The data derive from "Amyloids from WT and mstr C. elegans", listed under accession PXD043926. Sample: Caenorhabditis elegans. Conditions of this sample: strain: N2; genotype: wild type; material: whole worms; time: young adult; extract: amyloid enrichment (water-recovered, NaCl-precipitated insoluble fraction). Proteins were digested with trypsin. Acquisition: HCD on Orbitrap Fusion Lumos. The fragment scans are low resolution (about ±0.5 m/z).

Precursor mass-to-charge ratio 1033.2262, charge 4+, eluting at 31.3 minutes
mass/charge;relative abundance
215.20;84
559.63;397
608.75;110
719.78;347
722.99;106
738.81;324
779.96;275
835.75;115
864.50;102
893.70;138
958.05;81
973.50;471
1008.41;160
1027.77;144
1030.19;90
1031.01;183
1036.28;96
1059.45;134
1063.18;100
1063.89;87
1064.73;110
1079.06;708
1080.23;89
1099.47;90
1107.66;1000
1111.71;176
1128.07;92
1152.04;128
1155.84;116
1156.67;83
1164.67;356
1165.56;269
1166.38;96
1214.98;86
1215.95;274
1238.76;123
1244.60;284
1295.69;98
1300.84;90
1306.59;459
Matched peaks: y8 = 864.50; y10^2 +PR = 559.63; y14^2 = 779.96; y16^2 +NL = 893.70; y17^2 +C(cam) = 973.50; y18^2 +N = 1031.01; y19^2 +P = 1079.06; y19^3 = 719.78; y20^2 +G = 1107.66; y20^3 = 738.81; y22^2 +TN = 1214.98; b2 +TL = 215.20; b17^2 = 1036.28; y29^3 or y10-H2O = 1099.47; y21^2 or b9 = 1164.67
ID: TLWYDRDITGC(cam)C(cam)C(cam)TNGPNC(cam)NLN(deam)QVVPRPPINNPGR [40%]; TLWYDRDITGC(cam)C(cam)C(cam)TNGPNC(cam)NLNQ(deam)VVPRPPINNPGR [30%]; TLWYDRDITGC(cam)C(cam)C(cam)TNGPNC(cam)NLNQVVPRPPIN(deam)NPGR [5%]; TLWYDRDITGC(cam)C(cam)C(cam)TNGPNC(cam)NLNQVVPRPPINN(deam)PGR [5%]
The peaks do not settle the modification site.